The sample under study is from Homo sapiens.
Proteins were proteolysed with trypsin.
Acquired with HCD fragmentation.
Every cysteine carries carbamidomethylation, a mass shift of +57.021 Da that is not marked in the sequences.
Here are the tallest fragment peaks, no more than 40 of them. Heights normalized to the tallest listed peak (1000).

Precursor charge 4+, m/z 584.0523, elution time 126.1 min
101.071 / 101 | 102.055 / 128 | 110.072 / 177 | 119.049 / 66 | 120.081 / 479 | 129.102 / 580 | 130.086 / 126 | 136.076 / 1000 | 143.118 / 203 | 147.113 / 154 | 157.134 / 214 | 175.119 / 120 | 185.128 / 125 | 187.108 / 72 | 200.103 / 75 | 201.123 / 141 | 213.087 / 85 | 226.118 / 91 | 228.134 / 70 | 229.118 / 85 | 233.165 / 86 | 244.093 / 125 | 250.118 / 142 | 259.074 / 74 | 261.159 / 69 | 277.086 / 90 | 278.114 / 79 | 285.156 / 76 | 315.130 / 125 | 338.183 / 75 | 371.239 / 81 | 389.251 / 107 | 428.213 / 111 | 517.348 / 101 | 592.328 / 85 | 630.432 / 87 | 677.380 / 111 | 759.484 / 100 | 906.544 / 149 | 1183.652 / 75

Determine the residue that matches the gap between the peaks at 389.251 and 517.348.
They sit 128.097 apart, and that matches lysine (K) (residue mass 128.095).

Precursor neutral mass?
Using (m/z − 1.00728) × 4, the mass is 2332.180 Da.

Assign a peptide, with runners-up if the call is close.
IAQDLEM(+15.99)YGINYFEIKNKK (confidence 99%)

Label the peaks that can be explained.
y1: 147.11
y3: 389.25
y4: 517.35
y5: 630.43
y7: 906.54
y9: 1183.65
y9 2+: 592.33
y11 2+: 677.38
b2: 185.13
b4: 428.21
y1-H2O: 129.10
y1-NH3: 130.09
y6-H2O 2+: 371.24
a2: 157.13
int(AQ): 200.10
int(DL-CO): 201.12
int(IN): 228.13
int(DL): 229.12
int(QD): 244.09
int(NY-CO): 250.12
int(EM(+15.99)-H2O): 259.07
int(EM(+15.99)): 277.09
int(NY): 278.11
int(GIN): 285.16
int(AQD): 315.13
immonium Q: 101.07
immonium E: 102.06
immonium F: 120.08
immonium Y: 136.08

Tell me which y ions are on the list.
y1, y3, y4, y5, y7, y9 and y11.

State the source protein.
Ezrin (EZR, P15311), residues 194 to 212.

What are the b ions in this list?
b2 and b4.